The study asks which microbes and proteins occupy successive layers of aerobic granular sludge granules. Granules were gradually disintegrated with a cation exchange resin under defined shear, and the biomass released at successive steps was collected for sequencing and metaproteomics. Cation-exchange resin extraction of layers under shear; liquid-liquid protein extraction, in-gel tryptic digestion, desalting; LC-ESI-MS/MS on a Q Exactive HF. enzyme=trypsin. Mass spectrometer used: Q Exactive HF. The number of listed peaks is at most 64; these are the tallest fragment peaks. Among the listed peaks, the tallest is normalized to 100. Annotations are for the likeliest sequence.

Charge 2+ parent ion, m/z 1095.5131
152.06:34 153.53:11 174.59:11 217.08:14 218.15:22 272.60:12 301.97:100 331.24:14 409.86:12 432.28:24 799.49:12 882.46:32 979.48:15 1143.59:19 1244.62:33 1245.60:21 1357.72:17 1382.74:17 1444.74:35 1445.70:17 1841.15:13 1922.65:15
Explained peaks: 218.15 (y2), 331.24 (y3), 432.28 (y4), 882.46 (y8), 1143.59 (y10), 1244.62 (y11), 1357.72 (y12), 1444.74 (y13), 979.48 (y9-NH3), 217.08 (internal SE)
Possible peptides:
1. AASEGSDGASLTFNGTEYTIAK [strong, 90%]
Formula: C93H144N24O37; Mass error: -0.4 ppm; Bond coverage: 8 of 21; Residues whose order the peaks leave open: A1-A9, F13-N14, G15-Y18, A21-K22